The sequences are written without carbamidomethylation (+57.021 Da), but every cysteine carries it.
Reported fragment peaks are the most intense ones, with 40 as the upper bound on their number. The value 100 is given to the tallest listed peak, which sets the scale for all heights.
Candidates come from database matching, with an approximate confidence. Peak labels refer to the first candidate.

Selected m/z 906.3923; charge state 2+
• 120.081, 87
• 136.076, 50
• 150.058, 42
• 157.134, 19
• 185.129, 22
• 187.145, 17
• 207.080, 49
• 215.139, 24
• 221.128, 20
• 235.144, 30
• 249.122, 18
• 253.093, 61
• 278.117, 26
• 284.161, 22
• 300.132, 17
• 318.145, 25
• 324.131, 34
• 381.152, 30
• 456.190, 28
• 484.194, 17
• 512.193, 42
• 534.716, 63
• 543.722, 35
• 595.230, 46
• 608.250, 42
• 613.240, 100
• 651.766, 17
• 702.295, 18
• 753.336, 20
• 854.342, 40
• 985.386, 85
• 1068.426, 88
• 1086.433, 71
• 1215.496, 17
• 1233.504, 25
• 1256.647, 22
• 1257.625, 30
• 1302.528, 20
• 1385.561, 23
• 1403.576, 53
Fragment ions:
- 150.058: y1 +M
- 207.080: y2 +G
- 278.117: y3 +A
- 253.093: b2 +DH
- 324.131: b3 +A
- 381.152: b4 +G
- 512.193: b5 +M
- 613.240: b6 +T
- 854.342: b9 +PSG
- 985.386: b10 +M
- 1086.433: b11 +T
- 543.722: b11(2+)
- 1233.504: b12 +F
- 595.230: b6-H2O
- 484.194: b10-H2O(2+)
- 1068.426: b11-H2O
- 534.716: b11-H2O(2+)
- 1215.496: b12-H2O
- 608.250: b12-H2O(2+)
- 1302.528: b13-H2O
- 651.766: b13-H2O(2+)
- 1403.576: b14-H2O
- 702.295: b14-H2O(2+)
- 157.134: int LA-CO
- 185.129: int LA
- 187.145: int TL-CO
- 215.139: int TL
- 221.128: int TF-CO
- 249.122: int TF
- 120.081: F immonium
Hits:
- DHAGMTPSGMTFSTLAGM 99%
Mods: none
Precursor error: +0.7 ppm
Matched intensity: 82%
Bond coverage: 12 of 17
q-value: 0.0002
Neutral mass: 1810.770 Da
Order taken from the database: D1-H2, P7-G9, S13-L15

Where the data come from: The sample is from Moorella thermoacetica ATCC 39073. Conditions of this sample: strain: ATCC 39073. The digestion used trypsin. The fragmentation method was HCD, and the measurements were made on Orbitrap Fusion Lumos.